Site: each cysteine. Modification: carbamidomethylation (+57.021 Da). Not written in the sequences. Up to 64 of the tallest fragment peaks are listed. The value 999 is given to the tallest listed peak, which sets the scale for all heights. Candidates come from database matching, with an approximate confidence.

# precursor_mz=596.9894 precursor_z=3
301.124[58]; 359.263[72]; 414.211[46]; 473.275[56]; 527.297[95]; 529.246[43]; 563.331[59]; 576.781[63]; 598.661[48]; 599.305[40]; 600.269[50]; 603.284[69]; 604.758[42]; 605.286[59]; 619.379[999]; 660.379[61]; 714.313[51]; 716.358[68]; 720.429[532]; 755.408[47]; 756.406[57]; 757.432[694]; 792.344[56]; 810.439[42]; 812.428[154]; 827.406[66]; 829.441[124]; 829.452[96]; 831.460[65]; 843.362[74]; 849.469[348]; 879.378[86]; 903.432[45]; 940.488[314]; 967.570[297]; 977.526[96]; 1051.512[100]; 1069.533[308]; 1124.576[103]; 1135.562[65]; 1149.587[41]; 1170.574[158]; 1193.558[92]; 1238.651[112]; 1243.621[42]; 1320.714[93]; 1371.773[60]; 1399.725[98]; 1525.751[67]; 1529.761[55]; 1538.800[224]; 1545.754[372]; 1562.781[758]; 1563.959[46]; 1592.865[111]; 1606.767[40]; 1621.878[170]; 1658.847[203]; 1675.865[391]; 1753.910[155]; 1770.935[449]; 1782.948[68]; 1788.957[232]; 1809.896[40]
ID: IIYHLDGQETPYLVK
Certainty: almost certain, 99%
Mods: none | Chemical formula: C84H129N19O24 | Theoretical neutral mass: 1787.9458 Da | Error: +0.3 ppm | Backbone bonds with an ion: 11 of 14 | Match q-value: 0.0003 | Source protein: Segment polarity protein dishevelled homolog DVL-3 (Dvl3, Q61062) | Species: Mus musculus | Neutral mass: 1787.946 Da | Order not shown by the fragments: P11-Y12, L13-K15
Assignments:
  619.379 y(5)
  1562.781 y(13)
  720.429 y(6)
  1675.865 y(14)
  1545.754 y(13)-17
  849.469 y(7)
  940.488 b(8)
  1069.533 b(9)
  1788.957 p
  1658.847 y(14)-17
  1170.574 b(10)
  812.428 b(7)
  829.441 y(14)-18(2+)
  1051.512 b(9)-18
  1399.725 y(12)
  977.526 y(8)
  527.297 b(4)
  359.263 y(3)
  1525.751 b(13)-18
  831.460 y(7)-18
  576.781 b(10)-18(2+)
  473.275 int PYLV
  755.408 b(6)
  414.211 int IYH
  1149.587 y(10)

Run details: Source species: Mus musculus. Enzymatic digestion was performed using trypsin. Instrument | timsTOF Pro 2. Fragment peaks have been charge-reduced to 1+ wherever their charge could be determined.